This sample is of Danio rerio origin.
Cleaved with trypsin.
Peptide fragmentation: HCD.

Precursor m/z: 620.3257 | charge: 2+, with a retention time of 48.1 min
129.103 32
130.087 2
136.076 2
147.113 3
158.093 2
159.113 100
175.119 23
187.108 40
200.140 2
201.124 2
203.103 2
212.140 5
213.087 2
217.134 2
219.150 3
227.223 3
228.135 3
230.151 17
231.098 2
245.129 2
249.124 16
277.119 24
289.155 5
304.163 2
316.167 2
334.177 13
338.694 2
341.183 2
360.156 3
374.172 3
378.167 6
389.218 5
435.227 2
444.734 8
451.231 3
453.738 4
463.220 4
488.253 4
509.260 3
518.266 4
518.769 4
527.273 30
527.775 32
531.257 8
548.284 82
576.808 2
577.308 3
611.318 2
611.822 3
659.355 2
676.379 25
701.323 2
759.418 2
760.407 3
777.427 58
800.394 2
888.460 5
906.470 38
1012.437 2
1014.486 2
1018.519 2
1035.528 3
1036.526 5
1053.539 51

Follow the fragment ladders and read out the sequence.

The neutral mass is 1238.637 Da for the 2+ precursor at m/z 620.3257.

For the y series, read from the C-terminus and start from water plus a proton (19.018):
y1 175.119: +156.101 = R
y2 304.163: +129.044 = E
y3 451.231: +147.068 = F
y4 548.284: +97.053 = P
y5 676.379: +128.095 = K
y6 777.427: +101.048 = T
y7 906.470: +129.043 = E
y8 1053.539: +147.069 = F
Difference between MH+ and the last y ion: 186.11 = a gap that fits S + V (order open)

b ladder, read from the N-terminal end, beginning with a proton (1.007):
b2 187.108: +186.101 = a gap that fits S + V (order open)
b3 334.177: +147.069 = F
b4 463.220: +129.043 = E

So far the sequence reads [gap 186.101]FETKPFER, with masses in place of the unread parts.

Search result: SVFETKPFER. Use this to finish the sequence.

- SV: calculated 186.100, observed 186.101
Calculated mass 1238.630 Da; observed 1238.637 Da.

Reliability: 0.99
Assigned peaks:
y1-NH3: 158.093
a2: 159.113
y1: 175.119
b2: 187.108
internal ET-CO: 203.103
internal TK-H2O: 212.140
internal ET-H2O: 213.087
internal PF-CO: 217.134
internal TK: 230.151
internal ET: 231.098
internal PF: 245.129
internal FE-CO: 249.124
internal FE: 277.119
y2: 304.163
b3-H2O: 316.167
b3: 334.177
y5²⁺: 338.694
internal FET-H2O: 360.156
internal PFE: 374.172
internal FET: 378.167
y6²⁺: 389.218
a4: 435.227
y7-H2O²⁺: 444.734
y3: 451.231
y7²⁺: 453.738
b4: 463.220
y8-H2O²⁺: 518.266
y8-H2O²⁺ M+1: 518.769
y8²⁺: 527.273
y8²⁺ M+1: 527.775
y4-NH3: 531.257
y4: 548.284
y9²⁺: 576.808
y9²⁺ M+1: 577.308
prec-H2O²⁺: 611.318
y5-NH3: 659.355
y5: 676.379
y6-H2O: 759.418
y6-NH3: 760.407
y6: 777.427
y7-H2O: 888.460
y7: 906.470
y8-H2O: 1035.528
y8: 1053.539